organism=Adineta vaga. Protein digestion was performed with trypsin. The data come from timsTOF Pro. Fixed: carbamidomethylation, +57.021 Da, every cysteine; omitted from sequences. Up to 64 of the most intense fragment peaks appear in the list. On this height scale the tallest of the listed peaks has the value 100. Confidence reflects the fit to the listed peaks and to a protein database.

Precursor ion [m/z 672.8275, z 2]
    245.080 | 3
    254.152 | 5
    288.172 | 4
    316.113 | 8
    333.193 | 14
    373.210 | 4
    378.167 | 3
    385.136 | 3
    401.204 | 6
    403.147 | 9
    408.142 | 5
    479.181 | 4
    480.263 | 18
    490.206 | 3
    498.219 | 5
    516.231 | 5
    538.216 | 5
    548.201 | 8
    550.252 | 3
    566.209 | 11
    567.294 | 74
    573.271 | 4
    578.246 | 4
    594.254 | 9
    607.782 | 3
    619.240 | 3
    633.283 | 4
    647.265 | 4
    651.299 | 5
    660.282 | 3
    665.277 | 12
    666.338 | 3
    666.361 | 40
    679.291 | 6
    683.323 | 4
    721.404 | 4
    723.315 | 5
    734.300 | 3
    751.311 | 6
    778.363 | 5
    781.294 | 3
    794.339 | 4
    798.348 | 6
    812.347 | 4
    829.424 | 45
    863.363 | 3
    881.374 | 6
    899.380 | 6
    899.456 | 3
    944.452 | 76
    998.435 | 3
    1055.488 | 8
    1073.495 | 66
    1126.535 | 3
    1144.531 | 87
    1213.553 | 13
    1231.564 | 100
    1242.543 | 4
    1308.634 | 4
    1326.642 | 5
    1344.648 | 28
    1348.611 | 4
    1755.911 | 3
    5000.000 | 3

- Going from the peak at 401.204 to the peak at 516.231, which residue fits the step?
  Taking the difference yields 115.027, in agreement with aspartate (D), residue mass 115.027.

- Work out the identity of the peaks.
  {"1231.56": "y10", "1144.53": "y9", "944.45": "y7", "567.29": "y4", "1073.50": "y8", "829.42": "y6", "666.36": "y5", "1344.65": "parent", "480.26": "y3", "333.19": "y2", "1213.55": "y10-H2O", "403.15": "int(SAED)", "316.11": "int(AED)", "1055.49": "y8-H2O", "679.29": "b6", "401.20": "b4", "498.22": "b5-H2O", "778.36": "b7", "516.23": "b5", "254.15": "b3-H2O", "651.30": "a6", "408.14": "int(EDY)", "479.18": "int(AEDY)", "373.21": "a4", "378.17": "int(DYV)"}

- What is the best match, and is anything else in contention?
  ISAEDYVSFWK (confidence 99%)

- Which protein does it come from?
  Histidine kinase/HSP90-like ATPase domain-containing protein (EDS130_LOCUS9389, A0A813Z1U4, Adineta ricciae), residues 490 to 500; number of other genes with the same peptide: 1.

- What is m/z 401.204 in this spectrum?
  m/z 401.204 is identified as b4, representing the first 4 residues (ISAE), charge 1+.

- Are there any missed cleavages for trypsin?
  No site was missed.